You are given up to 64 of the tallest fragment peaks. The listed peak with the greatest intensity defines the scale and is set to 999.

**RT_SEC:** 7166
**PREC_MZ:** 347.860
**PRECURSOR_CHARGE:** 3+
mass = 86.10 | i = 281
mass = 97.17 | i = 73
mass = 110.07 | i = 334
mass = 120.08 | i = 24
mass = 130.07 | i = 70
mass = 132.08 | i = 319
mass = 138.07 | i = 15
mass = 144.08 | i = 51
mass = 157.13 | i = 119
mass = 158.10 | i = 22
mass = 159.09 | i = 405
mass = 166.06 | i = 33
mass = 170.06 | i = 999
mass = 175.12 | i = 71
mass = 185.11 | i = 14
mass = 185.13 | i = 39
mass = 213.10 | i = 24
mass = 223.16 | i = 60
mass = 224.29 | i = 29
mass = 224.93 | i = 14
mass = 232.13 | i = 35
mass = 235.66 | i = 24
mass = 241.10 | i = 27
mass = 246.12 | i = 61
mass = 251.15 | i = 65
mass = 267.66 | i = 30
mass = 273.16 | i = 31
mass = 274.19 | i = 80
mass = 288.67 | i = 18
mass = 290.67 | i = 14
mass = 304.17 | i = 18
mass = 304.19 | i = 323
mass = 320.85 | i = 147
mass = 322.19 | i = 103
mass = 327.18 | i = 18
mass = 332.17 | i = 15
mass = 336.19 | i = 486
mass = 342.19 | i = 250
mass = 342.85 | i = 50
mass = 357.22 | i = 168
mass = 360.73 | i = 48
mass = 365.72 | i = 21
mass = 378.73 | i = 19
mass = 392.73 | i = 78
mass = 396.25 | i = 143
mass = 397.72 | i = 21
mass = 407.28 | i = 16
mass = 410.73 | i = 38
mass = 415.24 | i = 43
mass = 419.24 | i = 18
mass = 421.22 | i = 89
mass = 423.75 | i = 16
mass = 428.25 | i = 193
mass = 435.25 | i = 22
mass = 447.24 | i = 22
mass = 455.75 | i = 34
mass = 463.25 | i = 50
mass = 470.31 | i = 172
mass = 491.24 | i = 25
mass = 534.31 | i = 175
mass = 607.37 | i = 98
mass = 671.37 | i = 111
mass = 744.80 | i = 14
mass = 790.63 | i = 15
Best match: WALHIM(ox)VR
Confidence: very high
Also possible: nothing close
Elemental formula: C48H76N14O10S
Calculated mass: 1040.5590 Da
Matched intensity: 61%
Backbone bonds with an ion: 7 of 7
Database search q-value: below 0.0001
Protein: GH01576p (msk, Q86NK4)
Location: 264-271
What each peak is:
Imm-L/I: 86.10
Imm-H: 110.07
int(AL-CO): 157.13
Imm-W: 159.09
y1: 175.12
int(AL): 185.13
int(LH-CO): 223.16
y4-CH4SO++: 235.66
int(LH): 251.15
y4++: 267.66
y2: 274.19
y5-CH4SO++: 304.19
int(ALH): 322.19
y5++: 336.19
precursor-NH3+++: 342.19
y3-CH4SO: 357.22
y6-CH4SO++: 360.73
y6++: 392.73
y7-CH4SO++: 396.25
y3: 421.22
y7++: 428.25
y4-CH4SO: 470.31
y4: 534.31
y5-CH4SO: 607.37
y5: 671.37

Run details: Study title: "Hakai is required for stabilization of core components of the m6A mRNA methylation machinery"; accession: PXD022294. This sample is of Drosophila melanogaster origin. Protein digestion was performed with trypsin. Spectra from Q Exactive Plus, fragmentation method HCD.